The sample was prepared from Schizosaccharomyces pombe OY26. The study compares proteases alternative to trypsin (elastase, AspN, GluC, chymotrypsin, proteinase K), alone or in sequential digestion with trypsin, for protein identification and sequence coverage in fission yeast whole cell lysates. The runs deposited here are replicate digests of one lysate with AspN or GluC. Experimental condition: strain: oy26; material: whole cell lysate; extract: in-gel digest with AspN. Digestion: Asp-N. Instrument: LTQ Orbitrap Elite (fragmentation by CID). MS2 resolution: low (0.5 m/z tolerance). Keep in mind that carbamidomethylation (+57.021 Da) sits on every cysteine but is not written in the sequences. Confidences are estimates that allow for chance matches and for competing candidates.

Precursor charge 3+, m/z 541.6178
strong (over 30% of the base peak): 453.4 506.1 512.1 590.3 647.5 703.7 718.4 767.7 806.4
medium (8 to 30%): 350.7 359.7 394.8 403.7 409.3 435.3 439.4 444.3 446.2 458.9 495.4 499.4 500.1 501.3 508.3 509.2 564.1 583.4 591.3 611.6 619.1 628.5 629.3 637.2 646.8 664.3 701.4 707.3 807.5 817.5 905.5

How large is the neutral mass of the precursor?
1621.832 Da, found by subtracting 1.00728 from the m/z and multiplying the difference by 3.

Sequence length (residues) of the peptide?
A total of 15 residues.

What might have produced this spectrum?
1. DKQFSTVVQGSIDKA, 99%

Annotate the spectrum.
446.2 = y4 | 590.3 = y6 | 718.4 = y7 | 359.7 = y7^2 | 817.5 = y8 | 409.3 = y8^2 | 458.9 = y9^2 | 707.3 = b6 | 806.4 = b7 | 403.7 = b7^2 | 905.5 = b8 | 453.4 = b8^2 | 703.7 = b13^2 | 767.7 = b14^2 | 512.1 = b14^3 | 501.3 = b4-H2O | 591.3 = y6 iso1 | 807.5 = b7 iso1

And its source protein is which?
Probable acetyl-coenzyme A synthetase (SPCC191.02c, P78773), residues 61 to 75.

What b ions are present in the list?
b6, b7, b8, b13 and b14.

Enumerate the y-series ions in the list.
y4, y6, y7, y8 and y9.

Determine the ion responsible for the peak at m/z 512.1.
The peak at m/z 512.1 comes from b14^3, that is, the first 14 residues (DKQFSTVVQGSIDK), charge 3+.